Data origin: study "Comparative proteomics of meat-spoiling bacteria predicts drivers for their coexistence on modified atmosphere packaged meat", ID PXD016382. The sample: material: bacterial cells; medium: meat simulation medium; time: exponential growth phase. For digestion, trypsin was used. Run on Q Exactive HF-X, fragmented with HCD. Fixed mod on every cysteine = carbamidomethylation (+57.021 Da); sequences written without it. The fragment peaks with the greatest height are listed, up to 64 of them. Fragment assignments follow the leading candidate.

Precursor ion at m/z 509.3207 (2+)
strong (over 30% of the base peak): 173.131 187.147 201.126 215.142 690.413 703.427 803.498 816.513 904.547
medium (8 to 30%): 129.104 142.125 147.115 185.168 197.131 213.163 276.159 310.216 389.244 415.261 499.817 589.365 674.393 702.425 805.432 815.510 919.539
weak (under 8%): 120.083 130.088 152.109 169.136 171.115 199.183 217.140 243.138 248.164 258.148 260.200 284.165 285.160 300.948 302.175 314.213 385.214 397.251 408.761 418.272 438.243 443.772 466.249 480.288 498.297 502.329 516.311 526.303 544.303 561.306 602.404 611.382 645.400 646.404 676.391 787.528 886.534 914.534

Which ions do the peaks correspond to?
173.131 -> internal SI-CO, 187.147 -> a2, 803.498 -> y7, 690.413 -> y6, 215.142 -> b2, 904.547 -> y8, 201.126 -> internal SI, 589.365 -> y5, 197.131 -> b2-H2O, 389.244 -> y3, 147.115 -> y1, 310.216 -> b3-H2O, 276.159 -> y2, 129.104 -> y1-H2O, 415.261 -> internal ITSI, 284.165 -> internal ITS-H2O, 502.329 -> y4, 130.088 -> y1-NH3, 258.148 -> y2-H2O, 302.175 -> internal ITS, 498.297 -> b5-H2O, 886.534 -> y8-H2O, 516.311 -> b5, 314.213 -> internal SIL, 443.772 -> y8-H2O 2+, 243.138 -> internal LE, 611.382 -> b6-H2O

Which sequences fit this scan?
* ITITSILEK | near certain, 99%

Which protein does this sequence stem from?
Putative metabolite dehydrogenase, NAD-binding (BTBSAS_180029, A0A2X0RZZ7, Brochothrix thermosphacta), residues 65 to 73 (other genes whose proteins hold it: 1).